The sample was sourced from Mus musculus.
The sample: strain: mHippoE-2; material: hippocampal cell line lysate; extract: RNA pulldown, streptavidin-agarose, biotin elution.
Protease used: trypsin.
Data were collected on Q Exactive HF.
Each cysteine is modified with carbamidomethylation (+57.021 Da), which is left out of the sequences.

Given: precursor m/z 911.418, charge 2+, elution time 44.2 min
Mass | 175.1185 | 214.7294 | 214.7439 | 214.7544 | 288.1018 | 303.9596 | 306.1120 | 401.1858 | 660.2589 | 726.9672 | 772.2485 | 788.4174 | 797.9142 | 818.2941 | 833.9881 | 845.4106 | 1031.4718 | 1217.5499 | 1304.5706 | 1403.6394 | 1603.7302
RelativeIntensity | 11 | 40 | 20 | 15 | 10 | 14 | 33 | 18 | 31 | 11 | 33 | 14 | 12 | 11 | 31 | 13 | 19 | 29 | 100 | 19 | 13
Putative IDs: {"AM[Oxidation]SLVSGEGEGEQNEIR": "99%"}
Modified residues: oxidation on M2
Elemental formula: C72H120N22O31S
Theoretical neutral mass: 1820.8211 Da
Explained intensity: 51%
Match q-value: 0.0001
Protein: Inositol 1,4,5-trisphosphate-gated calcium channel ITPR3 (Itpr3, P70227)
Residues: 2606-2622
Protein's organism: Mus musculus
Fragment ions: y1 = 175.1185, b3-H2O = 288.1018, b3 = 306.1120, b4-H2O = 401.1858, y7 = 845.4106, y9 = 1031.4718, y11 = 1217.5499, y12 = 1304.5706, y13 = 1403.6394